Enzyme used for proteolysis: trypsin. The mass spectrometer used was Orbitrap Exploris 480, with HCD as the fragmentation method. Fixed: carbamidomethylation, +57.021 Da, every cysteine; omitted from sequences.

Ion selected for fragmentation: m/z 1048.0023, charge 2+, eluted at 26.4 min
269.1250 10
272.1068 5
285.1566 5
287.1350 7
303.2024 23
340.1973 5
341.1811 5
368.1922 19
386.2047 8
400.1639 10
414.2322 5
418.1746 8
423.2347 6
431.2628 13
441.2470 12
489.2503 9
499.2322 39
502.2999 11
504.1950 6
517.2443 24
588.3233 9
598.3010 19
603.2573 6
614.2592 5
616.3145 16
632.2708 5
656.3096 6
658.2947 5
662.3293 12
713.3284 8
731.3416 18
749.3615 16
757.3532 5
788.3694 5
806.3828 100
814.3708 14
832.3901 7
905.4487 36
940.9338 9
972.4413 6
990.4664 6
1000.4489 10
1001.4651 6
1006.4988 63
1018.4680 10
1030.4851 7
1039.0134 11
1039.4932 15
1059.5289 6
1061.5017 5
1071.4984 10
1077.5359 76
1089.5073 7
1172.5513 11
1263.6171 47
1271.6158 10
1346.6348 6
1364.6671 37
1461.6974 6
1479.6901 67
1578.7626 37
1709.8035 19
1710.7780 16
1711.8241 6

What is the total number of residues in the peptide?
21 residues in total.

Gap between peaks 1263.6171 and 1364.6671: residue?
The peaks are 101.0500 apart, matching threonine (T) with residue mass 101.0477.

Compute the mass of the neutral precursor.
By the relation M = (m/z − 1.00728) × 2, M is 2093.990 Da.

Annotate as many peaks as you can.
y3 +VGK = 303.2024; y4 +Q = 431.2628; y5 +A = 502.2999; y6 +C = 662.3293; y7 +S = 749.3615; y8 +G = 806.3828; y9 +V = 905.4487; y10 +T = 1006.4988; y11 +A = 1077.5359; y12 +W = 1263.6171; y13 +T = 1364.6671; y14 +D = 1479.6901; y15 +V = 1578.7626; y16 +M = 1709.8035; b4 = 285.1566; b5 +T = 386.2047; b6 +M = 517.2443; b7 +V = 616.3145; b8 +D = 731.3416; b9 +T = 832.3901; b10 +W = 1018.4680; b11 +A = 1089.5073; b14 +TVG = 1346.6348; y4-NH3 = 414.2322; y8-H2O = 788.3694; y11-H2O = 1059.5289; b5-H2O = 368.1922; b6-H2O = 499.2322; b7-H2O = 598.3010; b8-H2O = 713.3284; b9-H2O = 814.3708; b10-H2O = 1000.4489; b11-H2O = 1071.4984; b12-H2O = 1172.5513; b13-H2O = 1271.6158; a6 = 489.2503; a10 = 990.4664; p-NH3²⁺ = 1039.4932; internal-GAGT = 287.1350

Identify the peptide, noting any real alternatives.
VGAGTMVDTWATVGSCAQVGK 0.99

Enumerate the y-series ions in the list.
y3, y4, y5, y6, y7, y8, y9, y10, y11, y12, y13, y14, y15 and y16.

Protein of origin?
2,3,4,5-tetrahydropyridine-2,6-dicarboxylate N-succinyltransferase (BHS09_34000, A0AAE6KVJ8), residues 127 to 147 (shared; other genes: 1).

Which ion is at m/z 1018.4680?
Ion: b10. m/z: 1018.4680. Corresponds to the first 10 residues (VGAGTMVDTW), charge 1+.

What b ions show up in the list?
b4, b5, b6, b7, b8, b9, b10, b11 and b14.